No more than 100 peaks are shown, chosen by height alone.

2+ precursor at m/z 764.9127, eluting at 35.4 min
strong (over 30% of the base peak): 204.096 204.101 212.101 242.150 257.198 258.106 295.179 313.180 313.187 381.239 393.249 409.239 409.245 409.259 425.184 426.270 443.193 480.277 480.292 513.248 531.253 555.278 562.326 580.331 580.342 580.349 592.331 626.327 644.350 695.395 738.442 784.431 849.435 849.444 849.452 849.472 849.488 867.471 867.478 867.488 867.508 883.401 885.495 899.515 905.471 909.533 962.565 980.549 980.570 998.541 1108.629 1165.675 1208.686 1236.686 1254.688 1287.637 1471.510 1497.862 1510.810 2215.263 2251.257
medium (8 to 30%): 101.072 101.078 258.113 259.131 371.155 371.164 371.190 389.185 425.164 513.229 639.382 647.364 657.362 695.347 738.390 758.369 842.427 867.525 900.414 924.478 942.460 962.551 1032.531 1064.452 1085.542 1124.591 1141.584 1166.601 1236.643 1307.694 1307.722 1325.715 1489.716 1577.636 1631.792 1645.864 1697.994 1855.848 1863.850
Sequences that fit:
1. QLALATWTIQGAANA | secure, 99%
Mods: none; Monoisotopic mass: 1527.8045 Da; Error: +4.1 ppm; Matched intensity: 32%; Bonds covered: 9 of 14; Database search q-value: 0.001; Organism: Homo sapiens; Observed mass: 1527.811 Da; Order not shown by the fragments: Q1-L2, T6-W7, Q10-A12, N14-A15
Peak identities:
mz,ion
204.10,y2
531.25,y6
644.35,y7
1032.53,y10
1287.64,y13
242.15,b2
313.19,b3
426.27,b4
784.43,b7
885.50,b8
998.54,b9
1254.69,b12
1325.72,b13
258.11,y3-NH3
1085.54,y11-H2O
295.18,b3-H2O
409.25,b4-NH3
480.28,b5-NH3
580.34,b6-H2O
867.47,b8-H2O
980.55,b9-H2O
1108.63,b10-H2O
1166.60,b11-NH3
1236.69,b12-H2O
1307.72,b13-H2O
101.07,a1
389.19,TWT internal

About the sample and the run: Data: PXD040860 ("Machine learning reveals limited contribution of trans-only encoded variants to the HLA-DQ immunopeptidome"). Origin (species): Homo sapiens. Sample details: run type: fraction series; strain: IHW09072; material: HLA-homozygous B lymphoblastoid cells; medium: RPMI with 15% fetal bovine serum and sodium pyruvate; extract: HLA-DQ-bound peptides (SPVL3 antibody affinity eluate); fraction: RP-HPLC fraction 24. No protease was added before measurement. The measurements were made on TripleTOF 5600.